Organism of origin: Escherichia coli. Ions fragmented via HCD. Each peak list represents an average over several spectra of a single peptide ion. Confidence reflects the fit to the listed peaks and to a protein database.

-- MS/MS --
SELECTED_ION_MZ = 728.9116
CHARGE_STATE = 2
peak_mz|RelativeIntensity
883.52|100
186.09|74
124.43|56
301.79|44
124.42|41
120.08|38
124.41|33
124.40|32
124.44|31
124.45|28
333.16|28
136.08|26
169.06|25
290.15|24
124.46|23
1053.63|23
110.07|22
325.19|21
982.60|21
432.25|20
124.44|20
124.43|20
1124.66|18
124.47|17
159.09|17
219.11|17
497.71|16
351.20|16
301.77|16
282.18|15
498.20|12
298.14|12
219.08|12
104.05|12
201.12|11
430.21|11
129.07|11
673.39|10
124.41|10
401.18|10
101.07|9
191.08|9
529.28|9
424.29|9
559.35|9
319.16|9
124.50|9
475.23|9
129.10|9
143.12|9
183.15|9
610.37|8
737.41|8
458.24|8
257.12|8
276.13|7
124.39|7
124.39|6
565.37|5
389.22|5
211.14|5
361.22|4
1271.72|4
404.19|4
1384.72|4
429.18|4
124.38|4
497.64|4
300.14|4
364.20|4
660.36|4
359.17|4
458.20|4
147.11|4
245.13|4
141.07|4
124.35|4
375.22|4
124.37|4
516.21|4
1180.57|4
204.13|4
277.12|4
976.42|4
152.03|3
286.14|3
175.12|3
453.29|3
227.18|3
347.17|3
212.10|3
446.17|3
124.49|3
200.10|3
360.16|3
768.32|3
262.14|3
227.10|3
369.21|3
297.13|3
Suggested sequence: GQFAAVPLNI(me)LGDK
How sure: 0.99
PTMs: methylation on I10; Share of listed intensity explained: 37%; Protein match: Phosphoserine aminotransferase (serC, P23721); Species: Escherichia coli; Order not shown by the fragments: G1-Q2, P7-L8
Peak identities: 883.52 y8 | 186.09 b2 | 120.08 imm F | 333.16 b3 | 169.06 b2-NH3 | 290.15 internal FAA | 1053.63 y10 | 325.19 internal PLN | 982.60 y9 | 432.25 y4 | 1124.66 y11 | 673.39 y6 | 101.07 imm Q | 559.35 y5 | 319.16 y3 | 475.23 b5 | 129.10 y1-H2O | 565.37 internal PLNI(me)L | 389.22 internal FAAV | 404.19 b4 | 458.20 b5-NH3 | 147.11 y1 | 286.14 internal LGD | 347.17 internal QFA | 262.14 y2